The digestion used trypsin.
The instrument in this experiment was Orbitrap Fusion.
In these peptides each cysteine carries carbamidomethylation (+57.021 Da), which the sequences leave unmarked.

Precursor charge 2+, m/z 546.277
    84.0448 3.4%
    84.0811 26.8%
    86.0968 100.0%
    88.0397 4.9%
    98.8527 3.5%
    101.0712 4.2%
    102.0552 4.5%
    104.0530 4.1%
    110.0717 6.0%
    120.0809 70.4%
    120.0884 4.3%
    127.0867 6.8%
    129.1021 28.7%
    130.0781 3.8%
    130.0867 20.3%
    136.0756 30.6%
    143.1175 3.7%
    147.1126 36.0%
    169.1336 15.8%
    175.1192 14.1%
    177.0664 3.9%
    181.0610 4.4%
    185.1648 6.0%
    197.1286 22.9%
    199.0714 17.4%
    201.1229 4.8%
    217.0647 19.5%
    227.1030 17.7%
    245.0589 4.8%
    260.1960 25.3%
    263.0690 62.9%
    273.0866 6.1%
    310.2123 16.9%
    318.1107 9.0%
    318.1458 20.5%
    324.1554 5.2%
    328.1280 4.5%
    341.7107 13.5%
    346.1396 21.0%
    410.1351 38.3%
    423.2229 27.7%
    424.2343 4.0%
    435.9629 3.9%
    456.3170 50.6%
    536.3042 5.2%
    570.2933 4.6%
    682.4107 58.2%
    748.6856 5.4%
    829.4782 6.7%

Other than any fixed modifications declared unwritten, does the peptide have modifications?
Yes, the peptide carries oxidation on M1.

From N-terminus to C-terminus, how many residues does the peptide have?
Number of residues: 9.

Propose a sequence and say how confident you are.
M(+15.99)DFPEPVIK (0.99)

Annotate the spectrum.
y1 +K 147.1126 | y2 +I 260.1960 | y4 +PV 456.3170 | y6 +PE 682.4107 | y6²⁺ 341.7107 | y7 +F 829.4782 | b2 +M(+15.99)D 263.0690 | b3 +F 410.1351 | y1-H2O 129.1021 | y1-NH3 130.0867 | b2-CH4SO 199.0714 | b2-H2O 245.0589 | b3-CH4SO 346.1396 | int PV-CO 169.1336 | int PV 197.1286 | int PE 227.1030 | int PVI 310.2123 | int PEP 324.1554 | int PEPV 423.2229 | int PEPVI 536.3042 | E-H2O immonium 84.0448 | K-NH3 immonium 84.0811 | L/I immonium 86.0968 | D immonium 88.0397 | E immonium 102.0552 | M immonium 104.0530 | F immonium 120.0809

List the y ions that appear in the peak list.
y1, y2, y4, y6 and y7.